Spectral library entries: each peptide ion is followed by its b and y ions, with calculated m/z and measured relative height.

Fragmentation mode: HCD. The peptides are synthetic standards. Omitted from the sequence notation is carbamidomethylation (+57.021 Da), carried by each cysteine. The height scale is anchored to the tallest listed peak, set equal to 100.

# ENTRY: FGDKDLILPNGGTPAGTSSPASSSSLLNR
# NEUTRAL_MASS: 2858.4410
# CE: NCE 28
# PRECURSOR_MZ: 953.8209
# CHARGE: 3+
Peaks
175.119:4.86 y1
205.097:0.86 b2
289.162:7.03 y2
320.124:1.41 b3
402.246:6.98 y3
448.219:3.55 b4
515.330:3.08 y4
516.278:37.26 y10++
559.794:7.71 y11++
563.246:5.83 b5
585.811:2.34 b11++
602.362:6.21 y5
614.322:2.33 b12++
664.846:4.80 b13++
676.330:19.57 b6
682.344:3.54 y14++
689.394:9.28 y6
717.863:1.28 y15++
748.891:5.62 b15++
766.389:94.24 y16++
776.426:12.95 y7
789.414:58.15 b7
816.913:4.11 y17++
827.925:2.36 b17++
845.424:3.92 y18++
863.458:19.26 y8
873.935:1.73 y19++
902.498:100.00 b8
914.957:3.74 b19++
934.495:10.60 y9
979.482:72.51 y21++
999.551:2.39 b9
1031.548:87.01 y10
1036.024:22.97 y22++
1113.594:4.34 b10
1118.580:25.00 y11
1170.615:3.27 b11
1205.612:24.84 y12
1206.622:11.08 y25++
1227.637:3.52 b12
1306.660:8.92 y13
1328.684:25.68 b13
1363.681:19.69 y14
1434.718:5.13 y15
1496.774:2.49 b15
1531.771:30.66 y16
1828.908:1.83 b19
END

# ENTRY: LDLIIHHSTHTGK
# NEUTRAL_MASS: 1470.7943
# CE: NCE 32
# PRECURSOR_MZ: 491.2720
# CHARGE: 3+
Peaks
147.113:12.12 y1
204.134:23.51 y2
229.118:85.60 b2
305.182:37.84 y3
342.202:51.32 b3
384.193:18.35 y7++
442.241:12.01 y4
452.723:84.62 y8++
455.286:7.53 b4
509.265:68.16 y9++
543.289:13.04 y5
565.807:52.49 y10++
622.349:80.32 y11++
630.321:45.85 y6
679.862:100.00 y12++
767.379:85.89 y7
904.438:54.98 y8
1017.522:25.42 y9
END

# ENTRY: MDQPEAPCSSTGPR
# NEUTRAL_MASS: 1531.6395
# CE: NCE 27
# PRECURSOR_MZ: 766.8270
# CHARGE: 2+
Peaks
247.075:8.79 b2
272.172:0.77 y2
329.193:3.04 y3
375.133:27.83 b3
430.241:1.61 y4
431.198:7.62 y8++
466.716:4.82 y9++
472.186:0.76 b4
517.273:2.20 y5
579.764:61.72 y11++
601.229:5.28 b5
604.305:2.99 y6
643.793:4.43 y12++
672.266:9.05 b6
764.336:3.29 y7
861.388:93.46 y8
932.425:24.60 y9
1061.468:10.08 y10
1158.521:100.00 y11
END

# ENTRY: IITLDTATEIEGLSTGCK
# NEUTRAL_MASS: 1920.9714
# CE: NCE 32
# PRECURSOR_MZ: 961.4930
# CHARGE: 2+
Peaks
147.113:16.05 y1
227.175:91.31 b2
307.143:18.71 y2
328.223:71.53 b3
364.165:35.47 y3
465.213:39.55 y4
552.245:85.30 y5
556.334:12.11 b5
665.329:17.59 y6
722.350:97.17 y7
851.393:82.23 y8
964.477:78.81 y9
1093.519:51.42 y10
1194.567:100.00 y11
1265.604:49.66 y12
1366.652:53.86 y13
1481.679:75.39 y14
1594.763:18.48 y15
1695.811:40.75 y16
END

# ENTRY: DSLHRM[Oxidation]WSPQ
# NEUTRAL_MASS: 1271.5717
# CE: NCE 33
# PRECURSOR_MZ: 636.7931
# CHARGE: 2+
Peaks
147.076:36.84 y1
203.066:3.93 b2
244.129:100.00 y2
305.159:0.67 b5++
331.161:10.04 y3
378.677:2.52 b6++
453.209:3.14 b4
471.716:2.77 b7++
479.222:6.99 y7++
515.232:10.33 b8++
535.764:2.33 y8++
563.759:2.41 b9++
579.280:3.28 y9++
609.310:5.15 b5
820.377:4.03 y6
942.425:3.80 b7
957.436:3.34 y7
1029.457:11.96 b8
END

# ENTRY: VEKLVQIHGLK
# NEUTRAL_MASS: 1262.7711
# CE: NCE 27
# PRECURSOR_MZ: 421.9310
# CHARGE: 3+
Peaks
147.113:60.99 y1
229.118:35.01 b2
317.218:22.27 y3
454.277:57.71 y4
454.290:57.71 y8++
518.337:100.00 y9++
567.361:17.54 y5
582.859:63.23 y10++
695.420:16.71 y6
794.488:34.57 y7
907.572:18.80 y8
END

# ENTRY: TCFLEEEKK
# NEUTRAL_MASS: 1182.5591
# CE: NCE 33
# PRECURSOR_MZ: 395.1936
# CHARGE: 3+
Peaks
138.108:3.20 y2++
147.113:60.21 y1
202.629:2.17 y3++
262.086:76.56 b2
267.150:2.53 y4++
275.208:83.94 y2
388.213:20.83 y6++
404.250:29.74 y3
409.154:40.94 b3
461.748:10.20 y7++
522.238:7.34 b4
533.293:46.00 y4
541.763:4.03 y8++
662.336:100.00 y5
775.420:74.61 y6
922.488:9.84 y7
END

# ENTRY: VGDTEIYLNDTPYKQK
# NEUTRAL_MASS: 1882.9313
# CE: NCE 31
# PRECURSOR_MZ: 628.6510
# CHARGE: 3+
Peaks
147.113:15.69 y1
157.097:38.79 b2
272.124:27.98 b3
275.171:17.29 y2
332.195:13.20 y5++
373.172:9.20 b4
382.719:8.51 y6++
403.266:14.12 y3
440.232:2.40 y7++
497.254:14.58 y8++
502.214:11.48 b5
553.796:18.01 y9++
566.330:7.56 y4
615.298:9.68 b6
635.327:49.78 y10++
663.382:71.34 y5
691.869:42.38 y11++
756.391:27.34 y12++
764.430:33.23 y6
778.362:6.54 b7
806.914:29.66 y13++
864.428:35.13 y14++
879.457:19.95 y7
891.446:2.25 b8
892.939:100.00 y15++
993.500:52.98 y8
1106.584:39.53 y9
1269.647:49.07 y10
1382.731:8.62 y11
END

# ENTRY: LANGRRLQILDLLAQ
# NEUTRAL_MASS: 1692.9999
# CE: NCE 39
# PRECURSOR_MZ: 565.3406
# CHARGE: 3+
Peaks
147.076:24.90 y1
185.128:1.35 b2
218.114:9.14 y2
334.701:0.76 b6++
391.243:0.56 b7++
455.272:1.15 b8++
511.815:1.32 b9++
568.357:1.61 b10++
625.870:100.00 b11++
682.412:21.81 b12++
738.954:11.57 b13++
774.473:2.62 b14++
END

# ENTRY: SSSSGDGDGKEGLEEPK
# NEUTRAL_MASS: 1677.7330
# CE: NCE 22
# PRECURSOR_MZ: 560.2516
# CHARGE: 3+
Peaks
175.071:28.34 b2
244.166:7.34 y2
349.135:3.72 b4
493.761:6.93 y9++
579.786:4.32 y11++
665.810:18.31 y13++
709.326:23.69 y14++
752.842:100.00 y15++
796.358:9.71 y16++
END

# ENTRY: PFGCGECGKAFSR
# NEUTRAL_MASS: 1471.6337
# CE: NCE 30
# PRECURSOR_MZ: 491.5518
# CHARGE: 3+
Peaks
175.119:9.91 y1
245.128:17.35 b2
262.151:3.50 y2
409.219:4.56 y3
413.205:9.44 y7++
480.257:30.13 y4
506.237:14.94 y9++
586.253:20.86 y10++
614.763:94.38 y11++
665.373:10.81 y6
688.298:100.00 y12++
825.404:15.30 y7
1011.468:11.02 y9
END

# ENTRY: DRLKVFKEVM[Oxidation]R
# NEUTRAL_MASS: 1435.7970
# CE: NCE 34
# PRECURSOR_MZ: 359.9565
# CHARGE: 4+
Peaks
136.571:0.44 b2++
161.581:0.19 y2++
175.119:33.37 y1
211.115:3.80 y3++
257.161:4.52 b4++
272.135:100.00 b2
275.814:0.56 y6+++
296.520:2.02 b7+++
306.695:26.73 b5++
308.837:0.98 y7+++
322.154:17.81 y2
339.534:9.09 b8+++
339.684:29.69 y5++
372.557:0.90 b9+++
380.229:6.83 b6++
385.219:27.47 b3
413.218:32.91 y6++
421.223:16.22 y3
444.277:7.90 b7++
462.752:5.39 y7++
508.798:4.19 b8++
513.314:39.40 b4
526.800:0.64 y8++
550.265:27.91 y4
558.332:0.75 b9++
612.383:4.71 b5
678.360:9.87 y5
759.451:3.74 b6
825.429:2.55 y6
924.497:0.28 y7
END